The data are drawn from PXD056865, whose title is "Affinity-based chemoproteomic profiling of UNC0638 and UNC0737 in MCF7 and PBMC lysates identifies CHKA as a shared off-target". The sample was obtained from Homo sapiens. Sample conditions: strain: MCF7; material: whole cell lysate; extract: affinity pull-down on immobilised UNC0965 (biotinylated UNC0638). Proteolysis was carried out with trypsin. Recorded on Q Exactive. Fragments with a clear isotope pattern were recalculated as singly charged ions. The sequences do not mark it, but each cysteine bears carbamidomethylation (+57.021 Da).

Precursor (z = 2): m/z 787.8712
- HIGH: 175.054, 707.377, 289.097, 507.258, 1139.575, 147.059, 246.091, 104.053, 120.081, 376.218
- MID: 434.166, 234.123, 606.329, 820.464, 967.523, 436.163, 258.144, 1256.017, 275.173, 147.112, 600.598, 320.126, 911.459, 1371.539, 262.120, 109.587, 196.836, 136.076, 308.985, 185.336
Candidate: [Carbamyl]-MNFGDFLTVMTQK, probable, 90%
PTMs: carbamylation on the N-terminus
Elemental formula: C69H107N17O21S2
Calculated mass: 1573.7269 Da
Error: +0.6 ppm
Bond coverage: 11 of 12
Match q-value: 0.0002
Protein match: Centrin-2 (CETN2, P41208)
Residues: 84-96
Measured neutral mass: 1573.728 Da
Residues the ladder does not order: G4-D5
Identified fragments:
ion	m/z
y(1)+ +K	147.112
y(2)+ +Q	275.173
y(3)+ +T	376.218
y(4)+ +M	507.258
y(5)+ +V	606.329
y(6)+ +T	707.377
y(7)+ +L	820.464
y(8)+ +F	967.523
y(10)+ +GD	1139.575
b(1)+ +[Carbamyl]-M	175.054
b(2)+ +N	289.097
b(3)+ +F	436.163
y(2)-NH3+	258.144
a(1)+	147.059
int NF-CO	234.123
int NF	262.120
int FGD	320.126
int NFGD	434.166
M immonium	104.053
F immonium	120.081